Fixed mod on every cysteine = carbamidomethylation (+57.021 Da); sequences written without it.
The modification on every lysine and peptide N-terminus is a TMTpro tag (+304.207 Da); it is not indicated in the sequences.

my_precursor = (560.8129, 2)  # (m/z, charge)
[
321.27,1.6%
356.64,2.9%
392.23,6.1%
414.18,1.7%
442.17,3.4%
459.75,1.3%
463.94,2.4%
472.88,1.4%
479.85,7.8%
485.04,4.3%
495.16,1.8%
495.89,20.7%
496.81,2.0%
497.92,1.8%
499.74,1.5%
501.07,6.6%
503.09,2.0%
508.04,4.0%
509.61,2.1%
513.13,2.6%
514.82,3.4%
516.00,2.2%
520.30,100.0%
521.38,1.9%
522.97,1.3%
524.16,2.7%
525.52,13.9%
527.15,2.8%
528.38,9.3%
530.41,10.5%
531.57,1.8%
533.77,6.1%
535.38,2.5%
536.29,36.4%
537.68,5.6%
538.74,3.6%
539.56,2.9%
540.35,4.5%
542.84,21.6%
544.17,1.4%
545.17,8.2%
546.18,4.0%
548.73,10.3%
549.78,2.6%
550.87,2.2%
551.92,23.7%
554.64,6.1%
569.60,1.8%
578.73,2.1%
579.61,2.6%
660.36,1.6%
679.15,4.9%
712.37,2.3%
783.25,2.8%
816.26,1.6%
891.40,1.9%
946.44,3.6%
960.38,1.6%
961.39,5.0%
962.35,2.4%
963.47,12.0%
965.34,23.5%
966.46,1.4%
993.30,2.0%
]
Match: HAQAAYR
Assignment confidence: probable, 90%
PTMs: only the fixed ones; Calculated monoisotopic mass: 1119.6110 Da; Error: +0.2 ppm; Explained intensity: 7%; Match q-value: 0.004; From protein: Titin (TTN, Q8WZ42); Protein positions: 33109-33115; Precursor neutral mass: 1119.611 Da; Residues whose order the peaks leave open: A2-A4, A5-Y6
What each peak is:
[
321.27,1.6% [n/a]
356.64,2.9% [n/a]
392.23,6.1% [n/a]
414.18,1.7% [n/a]
442.17,3.4% [b1]
459.75,1.3% [n/a]
463.94,2.4% [n/a]
472.88,1.4% [n/a]
479.85,7.8% [n/a]
485.04,4.3% [n/a]
495.16,1.8% [n/a]
495.89,20.7% [n/a]
496.81,2.0% [n/a]
497.92,1.8% [n/a]
499.74,1.5% [n/a]
501.07,6.6% [n/a]
503.09,2.0% [n/a]
508.04,4.0% [n/a]
509.61,2.1% [n/a]
513.13,2.6% [n/a]
514.82,3.4% [n/a]
516.00,2.2% [n/a]
520.30,100.0% [n/a]
521.38,1.9% [n/a]
522.97,1.3% [n/a]
524.16,2.7% [n/a]
525.52,13.9% [n/a]
527.15,2.8% [n/a]
528.38,9.3% [n/a]
530.41,10.5% [n/a]
531.57,1.8% [n/a]
533.77,6.1% [n/a]
535.38,2.5% [n/a]
536.29,36.4% [n/a]
537.68,5.6% [n/a]
538.74,3.6% [n/a]
539.56,2.9% [n/a]
540.35,4.5% [n/a]
542.84,21.6% [n/a]
544.17,1.4% [n/a]
545.17,8.2% [n/a]
546.18,4.0% [n/a]
548.73,10.3% [n/a]
549.78,2.6% [n/a]
550.87,2.2% [n/a]
551.92,23.7% [parent-18^2]
554.64,6.1% [n/a]
569.60,1.8% [n/a]
578.73,2.1% [n/a]
579.61,2.6% [n/a]
660.36,1.6% [n/a]
679.15,4.9% [n/a]
712.37,2.3% [b4]
783.25,2.8% [n/a]
816.26,1.6% [n/a]
891.40,1.9% [n/a]
946.44,3.6% [b6]
960.38,1.6% [n/a]
961.39,5.0% [n/a]
962.35,2.4% [n/a]
963.47,12.0% [n/a]
965.34,23.5% [n/a]
966.46,1.4% [n/a]
993.30,2.0% [n/a]
]

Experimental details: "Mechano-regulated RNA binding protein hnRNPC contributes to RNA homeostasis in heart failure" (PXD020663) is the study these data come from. Organism(s): Homo sapiens. Digestion of the proteins employed trypsin. The peptide ions were fragmented by CID; the mass spectrometer was Orbitrap Fusion Lumos. Fragments were measured at unit resolution, so match them within 0.5 m/z.